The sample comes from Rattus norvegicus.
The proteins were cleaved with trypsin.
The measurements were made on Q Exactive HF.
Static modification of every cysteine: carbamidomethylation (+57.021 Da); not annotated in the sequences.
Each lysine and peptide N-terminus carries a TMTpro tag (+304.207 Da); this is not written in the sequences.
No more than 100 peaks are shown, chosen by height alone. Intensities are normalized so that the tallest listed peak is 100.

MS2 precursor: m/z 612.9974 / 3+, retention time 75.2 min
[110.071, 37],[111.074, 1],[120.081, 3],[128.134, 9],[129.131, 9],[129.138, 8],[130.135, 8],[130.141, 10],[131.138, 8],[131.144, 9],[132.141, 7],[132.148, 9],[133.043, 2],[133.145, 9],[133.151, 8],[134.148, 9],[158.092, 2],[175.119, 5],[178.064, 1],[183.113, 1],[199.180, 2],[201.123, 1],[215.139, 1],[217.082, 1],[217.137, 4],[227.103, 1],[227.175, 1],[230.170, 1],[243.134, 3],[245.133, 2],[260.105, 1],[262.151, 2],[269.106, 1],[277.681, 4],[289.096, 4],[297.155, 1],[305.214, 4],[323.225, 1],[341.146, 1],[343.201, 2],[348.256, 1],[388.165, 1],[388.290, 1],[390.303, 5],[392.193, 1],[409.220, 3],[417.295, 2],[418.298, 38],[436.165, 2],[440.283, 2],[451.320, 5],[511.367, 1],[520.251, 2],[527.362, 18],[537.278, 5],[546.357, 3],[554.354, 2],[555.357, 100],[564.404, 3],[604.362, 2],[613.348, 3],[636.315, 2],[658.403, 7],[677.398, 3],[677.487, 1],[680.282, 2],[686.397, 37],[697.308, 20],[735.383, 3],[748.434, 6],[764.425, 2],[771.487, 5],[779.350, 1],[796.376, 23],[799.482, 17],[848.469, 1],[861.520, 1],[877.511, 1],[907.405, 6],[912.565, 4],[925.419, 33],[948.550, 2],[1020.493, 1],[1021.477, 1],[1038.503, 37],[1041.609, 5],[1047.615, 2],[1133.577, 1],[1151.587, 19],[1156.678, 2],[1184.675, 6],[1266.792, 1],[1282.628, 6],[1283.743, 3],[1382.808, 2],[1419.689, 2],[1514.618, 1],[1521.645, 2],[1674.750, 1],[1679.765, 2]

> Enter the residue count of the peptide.
12 residues in total.

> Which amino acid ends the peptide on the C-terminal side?
Arginine, R.

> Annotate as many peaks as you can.
y1 +R 175.119
y2 +S 262.151
y3 +F 409.220
y4 +Q 537.278
y5 +C 697.308
y6 +V 796.376
y7 +E 925.419
y8 +L 1038.503
y9 +L 1151.587
y10 +M 1282.628
y11 +H 1419.689
b1 +L 418.298
b2 +H 555.357
b3 +M 686.397
b4 +L 799.482
b5 +L 912.565
b6 +E 1041.609
y1-NH3 158.092
y3-NH3 392.193
y4-NH3 520.251
y5-NH3 680.282
y6-NH3 779.350
y7-H2O 907.405
y8-H2O 1020.493
y8-NH3 1021.477
y9-H2O 1133.577
a1 390.303
a2 527.362
a3 658.403
a4 771.487
internal LL-CO 199.180
internal LE-CO 215.139
internal ML-CO 217.137
internal LL 227.175
internal LE 243.134
internal ML 245.133
internal VC 260.105
internal HM 269.106
internal CQ 289.096
internal VCQ 388.165
internal CQF 436.165
imm H 110.071
imm F 120.081
imm C(cam) 133.043
whole tag 305.214
reporter ion 128.134
reporter ion 129.131
reporter ion 129.138
reporter ion 130.135
reporter ion 130.141
reporter ion 131.138
reporter ion 131.144
reporter ion 132.141
reporter ion 132.148
reporter ion 133.145
reporter ion 133.151
reporter ion 134.148
imm H iso1 111.074

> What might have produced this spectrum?
#1 LHMLLEVCQFSR - 99%